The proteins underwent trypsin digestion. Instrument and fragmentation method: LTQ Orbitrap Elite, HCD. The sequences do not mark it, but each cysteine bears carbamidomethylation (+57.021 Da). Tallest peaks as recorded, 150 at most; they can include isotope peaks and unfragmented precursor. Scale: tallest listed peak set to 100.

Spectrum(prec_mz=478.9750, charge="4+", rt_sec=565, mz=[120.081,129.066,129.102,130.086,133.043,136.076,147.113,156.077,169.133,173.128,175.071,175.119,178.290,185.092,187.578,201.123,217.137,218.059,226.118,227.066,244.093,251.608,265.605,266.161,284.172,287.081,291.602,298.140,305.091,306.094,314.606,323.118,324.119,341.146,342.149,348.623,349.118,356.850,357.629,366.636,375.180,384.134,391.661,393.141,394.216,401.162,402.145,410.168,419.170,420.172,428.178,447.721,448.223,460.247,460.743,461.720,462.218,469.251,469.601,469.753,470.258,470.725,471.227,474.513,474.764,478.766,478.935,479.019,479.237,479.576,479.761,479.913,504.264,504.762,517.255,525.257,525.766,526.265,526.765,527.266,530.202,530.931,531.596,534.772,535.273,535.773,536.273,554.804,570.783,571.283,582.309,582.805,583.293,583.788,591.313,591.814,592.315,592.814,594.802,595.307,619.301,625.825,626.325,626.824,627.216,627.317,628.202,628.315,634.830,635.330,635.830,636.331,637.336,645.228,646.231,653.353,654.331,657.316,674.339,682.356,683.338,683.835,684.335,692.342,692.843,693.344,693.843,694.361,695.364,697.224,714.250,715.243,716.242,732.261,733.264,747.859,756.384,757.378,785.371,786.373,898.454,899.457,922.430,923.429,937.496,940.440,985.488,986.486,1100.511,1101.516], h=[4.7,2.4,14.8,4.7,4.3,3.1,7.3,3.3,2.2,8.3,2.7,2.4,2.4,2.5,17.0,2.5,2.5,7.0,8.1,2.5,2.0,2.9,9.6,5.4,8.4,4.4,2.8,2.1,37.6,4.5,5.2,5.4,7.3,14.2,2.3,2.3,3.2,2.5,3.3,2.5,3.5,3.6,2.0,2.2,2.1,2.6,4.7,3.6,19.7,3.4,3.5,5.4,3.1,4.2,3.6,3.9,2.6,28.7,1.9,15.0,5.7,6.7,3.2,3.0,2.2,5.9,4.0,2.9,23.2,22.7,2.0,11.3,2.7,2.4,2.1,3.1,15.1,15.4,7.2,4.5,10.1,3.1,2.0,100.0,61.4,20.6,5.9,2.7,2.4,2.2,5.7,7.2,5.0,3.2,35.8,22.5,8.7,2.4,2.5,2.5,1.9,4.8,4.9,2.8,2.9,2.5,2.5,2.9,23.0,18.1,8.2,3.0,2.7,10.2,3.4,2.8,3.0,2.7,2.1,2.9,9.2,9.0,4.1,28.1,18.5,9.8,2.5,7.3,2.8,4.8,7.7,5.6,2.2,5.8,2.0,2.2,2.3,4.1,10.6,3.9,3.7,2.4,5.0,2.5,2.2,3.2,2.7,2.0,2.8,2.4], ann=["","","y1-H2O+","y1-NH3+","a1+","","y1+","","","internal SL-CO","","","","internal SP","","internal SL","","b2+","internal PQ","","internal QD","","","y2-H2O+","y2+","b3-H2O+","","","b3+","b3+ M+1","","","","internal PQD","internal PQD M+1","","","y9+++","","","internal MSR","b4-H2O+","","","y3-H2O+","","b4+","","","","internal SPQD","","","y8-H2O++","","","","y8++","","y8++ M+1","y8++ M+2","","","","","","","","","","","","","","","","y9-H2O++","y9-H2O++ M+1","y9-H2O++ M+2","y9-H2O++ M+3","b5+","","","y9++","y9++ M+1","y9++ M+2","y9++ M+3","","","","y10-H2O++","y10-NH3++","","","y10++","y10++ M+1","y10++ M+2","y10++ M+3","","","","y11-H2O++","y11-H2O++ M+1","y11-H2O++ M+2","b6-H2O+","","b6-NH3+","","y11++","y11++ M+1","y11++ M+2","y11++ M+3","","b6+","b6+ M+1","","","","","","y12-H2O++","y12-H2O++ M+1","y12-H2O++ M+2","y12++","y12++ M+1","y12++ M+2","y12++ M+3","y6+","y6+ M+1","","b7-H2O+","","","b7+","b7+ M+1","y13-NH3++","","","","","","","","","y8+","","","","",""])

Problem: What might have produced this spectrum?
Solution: CGSPQDSLMSRPANQHK (confidence 0.99)

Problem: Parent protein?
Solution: Tudor domain-containing protein 1 (Tdrd1, Q99MV1), residues 891 to 907.

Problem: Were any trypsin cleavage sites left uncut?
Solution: Zero missed sites.

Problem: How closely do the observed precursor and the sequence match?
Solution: Compared with the calculated m/z (478.9743), the error amounts to +1.5 ppm.